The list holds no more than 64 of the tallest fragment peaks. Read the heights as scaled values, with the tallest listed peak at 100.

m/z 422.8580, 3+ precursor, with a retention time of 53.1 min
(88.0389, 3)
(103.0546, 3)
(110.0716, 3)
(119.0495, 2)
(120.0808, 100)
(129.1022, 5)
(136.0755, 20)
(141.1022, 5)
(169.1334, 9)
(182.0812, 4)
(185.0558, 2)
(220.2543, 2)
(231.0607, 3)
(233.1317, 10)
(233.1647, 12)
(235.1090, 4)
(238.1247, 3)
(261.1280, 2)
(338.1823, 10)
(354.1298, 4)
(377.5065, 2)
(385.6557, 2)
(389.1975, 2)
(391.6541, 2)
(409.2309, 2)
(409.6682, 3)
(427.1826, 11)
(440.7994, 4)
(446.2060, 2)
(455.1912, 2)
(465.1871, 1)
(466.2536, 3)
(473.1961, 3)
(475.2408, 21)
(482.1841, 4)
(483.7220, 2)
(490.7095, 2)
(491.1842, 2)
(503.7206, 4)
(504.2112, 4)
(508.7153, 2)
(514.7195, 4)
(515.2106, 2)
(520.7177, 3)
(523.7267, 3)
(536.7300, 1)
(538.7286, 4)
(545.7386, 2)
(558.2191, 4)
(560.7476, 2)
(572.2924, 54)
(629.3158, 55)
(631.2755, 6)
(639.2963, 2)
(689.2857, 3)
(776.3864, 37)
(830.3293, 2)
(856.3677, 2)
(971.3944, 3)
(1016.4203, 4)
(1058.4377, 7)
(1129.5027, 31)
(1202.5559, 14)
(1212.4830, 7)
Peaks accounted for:
mz,ion
182.0812,y(1)
338.1823,y(2)
475.2408,y(3)
238.1247,y(3)++
572.2924,y(4)
629.3158,y(5)
776.3864,y(6)
446.2060,y(7)++
503.7206,y(8)++
261.1280,b(2)
491.1842,b(4)
465.1871,b(8)++
427.1826,b(4)-CH4SO
631.2755,b(6)-CH4SO
233.1317,a(2)
231.0607,internal DD
88.0389,immonium D
110.0716,immonium H
120.0808,immonium F
136.0755,immonium Y
ID: M(+15.99)LDDFGPHRY
Probability correct: 99%
Formula: C56H79N15O17S | Calculated monoisotopic mass: 1265.5499 Da | Error: +1.8 ppm | Explained intensity: 65% | Bonds covered: 8 of 9 | Source protein: Uroporphyrinogen decarboxylase (UROD, P06132) | Position in protein: 324-333 | Species: Homo sapiens | Residues whose order the peaks leave open: M1-L2

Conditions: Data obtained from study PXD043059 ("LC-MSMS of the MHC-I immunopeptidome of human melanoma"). The sample was sourced from Homo sapiens. Sample details: extract: MHC class I immunoprecipitated peptides. The spectra come from peptides that were not subjected to protease digestion. Spectrometer: orbitrap.